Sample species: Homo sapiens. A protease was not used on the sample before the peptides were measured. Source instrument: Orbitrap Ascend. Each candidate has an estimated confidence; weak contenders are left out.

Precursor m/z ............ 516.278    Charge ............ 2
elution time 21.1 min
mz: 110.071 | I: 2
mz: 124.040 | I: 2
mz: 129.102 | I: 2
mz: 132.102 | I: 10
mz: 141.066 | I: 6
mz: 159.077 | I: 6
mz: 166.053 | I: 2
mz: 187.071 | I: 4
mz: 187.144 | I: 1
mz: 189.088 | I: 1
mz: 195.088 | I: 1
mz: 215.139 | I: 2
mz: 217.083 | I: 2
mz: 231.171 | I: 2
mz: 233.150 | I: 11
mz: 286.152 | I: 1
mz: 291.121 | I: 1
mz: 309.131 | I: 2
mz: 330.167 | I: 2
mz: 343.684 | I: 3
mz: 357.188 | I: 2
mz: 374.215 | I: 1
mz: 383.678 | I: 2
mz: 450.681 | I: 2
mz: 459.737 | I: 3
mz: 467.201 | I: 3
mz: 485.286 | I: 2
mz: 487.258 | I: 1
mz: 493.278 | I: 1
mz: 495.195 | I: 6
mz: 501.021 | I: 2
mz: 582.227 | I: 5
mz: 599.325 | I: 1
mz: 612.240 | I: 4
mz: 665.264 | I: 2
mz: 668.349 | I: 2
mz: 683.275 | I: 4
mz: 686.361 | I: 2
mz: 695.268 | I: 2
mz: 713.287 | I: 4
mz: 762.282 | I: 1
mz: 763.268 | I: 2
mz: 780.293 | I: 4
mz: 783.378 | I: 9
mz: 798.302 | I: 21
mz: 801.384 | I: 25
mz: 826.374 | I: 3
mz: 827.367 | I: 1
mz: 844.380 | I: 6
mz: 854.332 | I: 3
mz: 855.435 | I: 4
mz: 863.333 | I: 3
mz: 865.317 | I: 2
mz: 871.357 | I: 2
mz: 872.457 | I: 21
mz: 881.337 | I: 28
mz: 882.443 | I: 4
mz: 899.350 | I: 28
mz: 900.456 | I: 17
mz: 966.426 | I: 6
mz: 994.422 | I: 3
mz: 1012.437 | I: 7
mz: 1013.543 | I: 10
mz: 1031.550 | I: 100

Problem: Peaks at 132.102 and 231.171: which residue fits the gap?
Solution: Gap of 99.069 observed, consistent with residue mass 99.068 for valine (V).

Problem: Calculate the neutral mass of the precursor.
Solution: (m/z − 1.00728) × 2 = 1030.541 Da.

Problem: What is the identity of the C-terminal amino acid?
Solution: Leucine or isoleucine, written L/I.

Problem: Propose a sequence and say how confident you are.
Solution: REAKNSDVL, probability 0.99

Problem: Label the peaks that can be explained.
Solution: 1031.550 [p]; 801.384 [b7]; 872.457 [a8]; 900.456 [b8]; 132.102 [y1]; 783.378 [b7-H2O]; 882.443 [b8-H2O]; 343.684 [b6(2+)]; 686.361 [b6]; 485.286 [b4]; 357.188 [b3]; 668.349 [b6-H2O]; 231.171 [y2]; 286.152 [b2]; 599.325 [b5]

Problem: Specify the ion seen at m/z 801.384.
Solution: The identity of the m/z 801.384 peak is b7: the first 7 residues (REAKNSD), charge 1+.

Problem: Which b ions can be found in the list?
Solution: b2, b3, b4, b5, b6, b7 and b8.

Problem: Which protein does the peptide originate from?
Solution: Procollagen galactosyltransferase 1 (COLGALT1, Q8NBJ5), residues 602 to 610.